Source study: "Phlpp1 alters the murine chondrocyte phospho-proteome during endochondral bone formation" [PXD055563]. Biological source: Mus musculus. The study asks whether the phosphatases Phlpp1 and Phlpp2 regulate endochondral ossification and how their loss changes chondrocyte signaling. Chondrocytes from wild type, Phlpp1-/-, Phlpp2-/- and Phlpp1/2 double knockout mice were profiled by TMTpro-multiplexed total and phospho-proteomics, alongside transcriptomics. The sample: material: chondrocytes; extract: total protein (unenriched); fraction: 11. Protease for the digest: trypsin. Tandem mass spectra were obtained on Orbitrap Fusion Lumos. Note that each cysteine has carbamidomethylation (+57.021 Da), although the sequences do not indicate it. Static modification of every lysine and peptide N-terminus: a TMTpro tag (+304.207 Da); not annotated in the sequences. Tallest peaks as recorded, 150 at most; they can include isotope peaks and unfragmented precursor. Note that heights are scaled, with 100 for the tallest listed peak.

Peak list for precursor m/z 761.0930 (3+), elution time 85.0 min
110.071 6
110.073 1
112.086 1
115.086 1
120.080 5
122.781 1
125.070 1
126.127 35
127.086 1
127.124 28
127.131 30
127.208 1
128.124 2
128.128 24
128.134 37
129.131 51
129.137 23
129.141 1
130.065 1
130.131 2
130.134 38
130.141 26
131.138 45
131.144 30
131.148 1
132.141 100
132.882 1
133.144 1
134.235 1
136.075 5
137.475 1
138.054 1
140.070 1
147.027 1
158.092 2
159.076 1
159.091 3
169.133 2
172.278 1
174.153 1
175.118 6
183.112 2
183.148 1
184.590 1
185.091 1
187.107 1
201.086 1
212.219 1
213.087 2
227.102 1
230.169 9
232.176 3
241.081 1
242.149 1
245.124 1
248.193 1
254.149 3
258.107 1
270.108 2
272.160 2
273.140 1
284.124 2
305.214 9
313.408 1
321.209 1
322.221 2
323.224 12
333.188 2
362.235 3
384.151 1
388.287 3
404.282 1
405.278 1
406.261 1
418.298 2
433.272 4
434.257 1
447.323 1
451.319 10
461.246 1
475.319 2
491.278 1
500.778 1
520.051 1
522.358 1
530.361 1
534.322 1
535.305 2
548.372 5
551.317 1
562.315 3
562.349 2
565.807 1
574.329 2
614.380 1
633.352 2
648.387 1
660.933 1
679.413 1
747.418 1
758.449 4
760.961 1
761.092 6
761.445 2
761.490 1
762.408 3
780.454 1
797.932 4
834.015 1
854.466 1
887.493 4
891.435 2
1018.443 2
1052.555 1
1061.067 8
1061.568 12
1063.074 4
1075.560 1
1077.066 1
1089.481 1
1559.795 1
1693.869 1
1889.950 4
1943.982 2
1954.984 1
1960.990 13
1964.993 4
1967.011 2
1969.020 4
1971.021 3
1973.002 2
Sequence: QEAEEAKEALLQASR (confidence 99%)
Precursor mass error: +0.0 ppm; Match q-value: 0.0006; Protein match: Moesin (Msn, P26041); Residues: 394-408; Species: Mus musculus
Matched peaks:
112.086  R-NH3 immonium
126.127  reporter
127.124  reporter
127.131  reporter
128.124  reporter
128.128  reporter
128.134  reporter
129.131  reporter
129.137  reporter
129.141  reporter
130.131  reporter
130.134  reporter
130.141  reporter
131.138  reporter
131.144  reporter
131.148  reporter
132.141  reporter
133.144  reporter
158.092  y1-NH3
175.118  y1
245.124  y2-NH3
305.214  whole tag
333.188  y3
405.278  a1
433.272  b1
461.246  y4
534.322  a2
562.315  b2
574.329  y5
633.352  b3
758.449  y7
761.092  p³⁺
797.932  b9²⁺
854.466  b10²⁺
887.493  y8
891.435  b5